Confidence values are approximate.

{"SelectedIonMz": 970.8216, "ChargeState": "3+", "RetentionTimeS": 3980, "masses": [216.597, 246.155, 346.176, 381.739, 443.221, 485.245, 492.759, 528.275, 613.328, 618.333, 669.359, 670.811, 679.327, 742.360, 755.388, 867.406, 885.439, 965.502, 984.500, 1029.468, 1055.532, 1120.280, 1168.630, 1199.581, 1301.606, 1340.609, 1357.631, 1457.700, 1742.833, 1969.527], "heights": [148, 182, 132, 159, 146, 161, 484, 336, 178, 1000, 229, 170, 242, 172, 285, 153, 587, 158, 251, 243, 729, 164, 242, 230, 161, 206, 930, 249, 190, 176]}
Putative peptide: RAQEALSEVALGGTAVGTGLNC[Carbamidomethyl]HPQFAR
Confidence in the match: 90%
Modified residues: carbamidomethylation on C22 | Elemental formula: C123H200N40O40S | Bond coverage: 13 of 27 | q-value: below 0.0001 | Organism: Nitrospira moscoviensis
Interpreted peaks: [(246.155, "y2 +AR"), (618.333, "y5 +PQF"), (755.388, "y6 +H"), (1029.468, "y8 +NC[Carbamidomethyl]"), (1199.581, "y10 +GL"), (1357.631, "y12 +GT"), (679.327, "y12 2+"), (1742.833, "y17"), (485.245, "b4"), (669.359, "b6 +AL"), (885.439, "b8 +SE"), (443.221, "b8 2+"), (984.500, "b9 +V"), (492.759, "b9 2+"), (1055.532, "b10 +A"), (528.275, "b10 2+"), (1168.630, "b11 +L"), (613.328, "b12 2+ +G"), (1340.609, "y12-NH3"), (670.811, "y12-NH3 2+")]

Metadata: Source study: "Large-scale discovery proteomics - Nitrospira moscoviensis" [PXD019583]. Source species: Nitrospira moscoviensis. Conditions of this sample: run type: fraction series; strain: M-1; genome: NZ_CP011801.1; material: cells; medium: NOB mineral salts medium with nitrite; setting: membrane bioreactor, steady state; extract: soluble protein fraction, high pH reversed-phase fractionated; fraction: high pH fraction 6. enzyme=trypsin. The instrument used was Q Exactive.